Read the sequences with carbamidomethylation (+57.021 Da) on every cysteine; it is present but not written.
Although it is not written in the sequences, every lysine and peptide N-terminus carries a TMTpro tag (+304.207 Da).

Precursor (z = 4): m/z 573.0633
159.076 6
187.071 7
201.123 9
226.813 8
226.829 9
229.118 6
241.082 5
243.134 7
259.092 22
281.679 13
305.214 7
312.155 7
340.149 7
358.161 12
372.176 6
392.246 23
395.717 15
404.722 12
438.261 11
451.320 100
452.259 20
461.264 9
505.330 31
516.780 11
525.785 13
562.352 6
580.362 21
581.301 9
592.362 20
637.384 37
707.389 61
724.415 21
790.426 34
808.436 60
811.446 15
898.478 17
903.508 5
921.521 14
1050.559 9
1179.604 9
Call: SLSDTLEEVLSSSGEK
Est. probability: 99%
Runners-up: none found
Mods: only the fixed ones
Chemical formula: C85[13C]14H167N19[15N]4O37
Calculated monoisotopic mass: 2288.2244 Da
Precursor mass error: -0.1 ppm
Bonds covered: 14 of 15
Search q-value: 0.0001
Order taken from the database: V9-L10
Peaks accounted for:
mz,ion
159.076,int GE-28
187.071,int GE
201.123,int LS
229.118,int EV
241.082,int EE-18
243.134,int LE
259.092,int EE
281.679,y2-18^2+
305.214,intact tag
340.149,int EEV-18
358.161,int EEV
372.176,int LEE
392.246,b1
451.320,y1
505.330,b2
562.352,y2-18
580.362,y2
592.362,b3
637.384,y3
707.389,b4
724.415,y4
790.426,b5-18
808.436,b5
811.446,y5
898.478,y6
903.508,b6-18
921.521,b6
1050.559,b7
1179.604,b8

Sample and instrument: Digestion was done with trypsin. The instrument was Orbitrap Fusion Lumos.